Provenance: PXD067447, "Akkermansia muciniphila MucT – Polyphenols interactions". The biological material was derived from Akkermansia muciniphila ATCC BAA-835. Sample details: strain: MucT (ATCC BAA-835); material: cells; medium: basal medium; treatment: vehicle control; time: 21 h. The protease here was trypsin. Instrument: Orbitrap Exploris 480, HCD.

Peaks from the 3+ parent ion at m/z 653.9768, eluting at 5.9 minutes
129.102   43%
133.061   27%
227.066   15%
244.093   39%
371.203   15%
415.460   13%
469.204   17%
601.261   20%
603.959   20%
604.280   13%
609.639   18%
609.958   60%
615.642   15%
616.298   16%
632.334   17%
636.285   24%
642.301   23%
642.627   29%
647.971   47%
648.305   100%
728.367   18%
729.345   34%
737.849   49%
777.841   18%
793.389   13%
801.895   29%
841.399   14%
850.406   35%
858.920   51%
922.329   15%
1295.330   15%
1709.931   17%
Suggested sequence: DQNKDQNKDQNKDQNK
Assignment confidence: 0.90
Other candidates: none
Modifications: none | Formula: C76H126N28O33 | Monoisotopic mass: 1958.9042 Da | Intensity explained: 66% | Bonds covered: 6 of 15 | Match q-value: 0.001 | Species: Akkermansia muciniphila
Peak assignments: y1-H2O at 129.102 | b2-NH3 at 227.066 | b2 at 244.093 | y3-H2O at 371.203 | b4-NH3 at 469.204 | b5 at 601.261 | y10²⁺ at 616.298 | y5 at 632.334 | precursor-H2O³⁺ at 647.971 | precursor-NH3³⁺ at 648.305 | y6-H2O at 728.367 | y6-NH3 at 729.345 | y12²⁺ at 737.849 | b13-NH3²⁺ at 777.841 | y13-NH3²⁺ at 793.389 | y13²⁺ at 801.895 | y14-NH3²⁺ at 850.406 | y14²⁺ at 858.920